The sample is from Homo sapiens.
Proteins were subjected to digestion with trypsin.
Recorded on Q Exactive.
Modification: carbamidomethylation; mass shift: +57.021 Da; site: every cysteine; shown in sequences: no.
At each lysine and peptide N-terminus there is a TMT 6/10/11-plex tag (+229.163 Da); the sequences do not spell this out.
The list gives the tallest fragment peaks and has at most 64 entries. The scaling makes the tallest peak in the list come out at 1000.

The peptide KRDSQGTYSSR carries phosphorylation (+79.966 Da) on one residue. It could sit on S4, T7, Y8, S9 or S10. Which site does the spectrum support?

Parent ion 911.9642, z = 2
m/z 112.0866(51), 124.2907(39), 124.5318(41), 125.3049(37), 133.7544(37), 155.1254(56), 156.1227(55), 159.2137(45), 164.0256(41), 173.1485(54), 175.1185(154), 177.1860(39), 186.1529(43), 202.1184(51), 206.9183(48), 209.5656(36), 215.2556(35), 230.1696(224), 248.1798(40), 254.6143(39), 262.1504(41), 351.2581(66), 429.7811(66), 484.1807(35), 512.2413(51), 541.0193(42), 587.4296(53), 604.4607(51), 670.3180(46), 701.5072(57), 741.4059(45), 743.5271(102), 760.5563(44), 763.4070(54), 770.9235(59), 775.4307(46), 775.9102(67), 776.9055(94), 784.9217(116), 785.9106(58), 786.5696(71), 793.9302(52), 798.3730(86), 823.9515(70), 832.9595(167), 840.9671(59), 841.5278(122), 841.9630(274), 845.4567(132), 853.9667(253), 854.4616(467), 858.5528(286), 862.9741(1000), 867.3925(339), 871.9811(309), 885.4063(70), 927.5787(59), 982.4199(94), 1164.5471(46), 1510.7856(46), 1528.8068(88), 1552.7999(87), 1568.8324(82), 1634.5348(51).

The site turns out to be S4: KRDS(+79.97)QGTYSSR. The ions y6 at 670.3180 and y7 at 798.3730 fit S4 and not T7. y4 at 512.2413, y6 at 670.3180 and y7 at 798.3730: consistent with S4, not with Y8. Localization to S4 is in line with y4 at 512.2413, y6 at 670.3180 and y7 at 798.3730; localization to S9 is not.

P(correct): 0.99
Ions assigned:
m/z 862.9741: precursor-H3PO4++
m/z 867.3925: y8-H3PO4
m/z 858.5528: b3
m/z 230.1696: tag ion
m/z 175.1185: y1
m/z 841.5278: b3-NH3
m/z 743.5271: b2
m/z 982.4199: y9-H3PO4
m/z 798.3730: y7
m/z 927.5787: b4-H3PO4
m/z 587.4296: b1
m/z 512.2413: y4
m/z 112.0866: immonium R-NH3
m/z 670.3180: y6
m/z 262.1504: y2